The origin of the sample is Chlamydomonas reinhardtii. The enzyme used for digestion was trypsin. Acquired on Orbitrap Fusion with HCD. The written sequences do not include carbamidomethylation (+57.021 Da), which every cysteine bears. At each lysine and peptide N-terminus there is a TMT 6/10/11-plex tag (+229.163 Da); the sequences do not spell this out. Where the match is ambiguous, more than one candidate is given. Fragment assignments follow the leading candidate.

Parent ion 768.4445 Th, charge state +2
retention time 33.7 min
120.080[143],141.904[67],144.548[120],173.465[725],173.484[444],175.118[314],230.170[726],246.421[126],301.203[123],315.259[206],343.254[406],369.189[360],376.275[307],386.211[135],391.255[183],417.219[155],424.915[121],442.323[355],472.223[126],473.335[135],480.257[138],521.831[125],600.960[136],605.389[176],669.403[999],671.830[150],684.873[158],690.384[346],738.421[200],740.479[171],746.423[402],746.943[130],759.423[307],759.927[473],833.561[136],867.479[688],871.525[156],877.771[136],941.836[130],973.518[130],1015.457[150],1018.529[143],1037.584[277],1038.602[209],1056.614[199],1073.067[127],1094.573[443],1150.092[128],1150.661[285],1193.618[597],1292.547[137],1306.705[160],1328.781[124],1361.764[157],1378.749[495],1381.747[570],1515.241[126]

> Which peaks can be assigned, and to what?
Imm-F at 120.080; y1 at 175.118; intact tag at 230.170; a1 at 315.259; b1 at 343.254; y3-NH3 at 369.189; y3 at 386.211; b2 at 442.323; b3 at 605.389; y6 at 669.403; prec-H2O²⁺ at 759.423; prec-NH3²⁺ at 759.927; b5 at 867.479; b7 at 1037.584; y9 at 1094.573; b8 at 1150.661; y10 at 1193.618; b10 at 1361.764

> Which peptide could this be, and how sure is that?
IVYFDLGLPNR
Match probability: 0.99